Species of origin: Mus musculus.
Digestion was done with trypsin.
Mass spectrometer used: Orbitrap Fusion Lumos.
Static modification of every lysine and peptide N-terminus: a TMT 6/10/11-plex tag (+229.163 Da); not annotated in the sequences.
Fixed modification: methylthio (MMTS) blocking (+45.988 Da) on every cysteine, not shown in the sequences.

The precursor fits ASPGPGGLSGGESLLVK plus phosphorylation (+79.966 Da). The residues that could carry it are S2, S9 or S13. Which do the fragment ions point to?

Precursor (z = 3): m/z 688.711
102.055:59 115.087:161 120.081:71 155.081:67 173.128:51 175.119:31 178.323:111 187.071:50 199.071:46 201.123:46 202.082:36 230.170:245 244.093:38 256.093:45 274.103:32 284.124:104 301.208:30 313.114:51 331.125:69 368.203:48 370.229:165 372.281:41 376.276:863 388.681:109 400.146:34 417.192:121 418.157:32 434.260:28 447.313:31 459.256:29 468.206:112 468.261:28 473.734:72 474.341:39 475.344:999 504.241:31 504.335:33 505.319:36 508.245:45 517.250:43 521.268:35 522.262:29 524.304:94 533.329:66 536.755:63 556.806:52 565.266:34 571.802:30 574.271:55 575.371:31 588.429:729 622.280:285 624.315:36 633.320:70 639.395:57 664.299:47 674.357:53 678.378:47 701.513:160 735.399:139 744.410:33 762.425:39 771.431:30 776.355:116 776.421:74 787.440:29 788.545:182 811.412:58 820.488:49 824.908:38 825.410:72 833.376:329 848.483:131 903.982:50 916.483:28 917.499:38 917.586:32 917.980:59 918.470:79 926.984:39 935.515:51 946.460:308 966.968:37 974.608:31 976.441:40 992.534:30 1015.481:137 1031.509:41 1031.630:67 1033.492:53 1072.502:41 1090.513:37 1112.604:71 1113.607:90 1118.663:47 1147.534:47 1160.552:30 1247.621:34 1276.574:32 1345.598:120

Site: S2. Peptide: AS(+79.97)PGPGGLSGGESLLVK. It is S2, and not S9, that fits b4 at 622.280, b7 at 833.376 and b8 at 946.460. Ion evidence (b4 at 622.280, b7 at 833.376 and b8 at 946.460) fits S2, not S13.

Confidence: confident, 99%
Labelled peaks: 376.276 (y1 +K) | 475.344 (y2 +V) | 588.429 (y3 +L) | 701.513 (y4 +L) | 788.545 (y5 +S) | 917.586 (y6 +E) | 974.608 (y7 +G) | 1031.630 (y8 +G) | 1118.663 (y9 +S) | 301.208 (b1 +A) | 468.206 (b2 +S(+79.97)) | 622.280 (b4 +PG) | 776.355 (b6 +PG) | 833.376 (b7 +G) | 946.460 (b8 +L) | 1033.492 (b9 +S) | 1090.513 (b10 +G) | 1147.534 (b11 +G) | 1276.574 (b12 +E) | 370.229 (b2-H3PO4) | 524.304 (b4-H3PO4) | 678.378 (b6-H3PO4) | 735.399 (b7-H3PO4) | 848.483 (b8-H3PO4) | 935.515 (b9-H3PO4) | 1015.481 (b9-H2O) | 992.534 (b10-H3PO4) | 1072.502 (b10-H2O) | 1345.598 (b13-H2O) | 918.470 (a8) | 155.081 (PG internal) | 173.128 (LS-CO internal) | 187.071 (GE internal) | 201.123 (LS internal) | 202.082 (SGG internal) | 244.093 (GGE internal) | 256.093 (GES-H2O internal) | 274.103 (GES internal) | 331.125 (SGGE internal) | 102.055 (imm. E) | 230.170 (tag ion)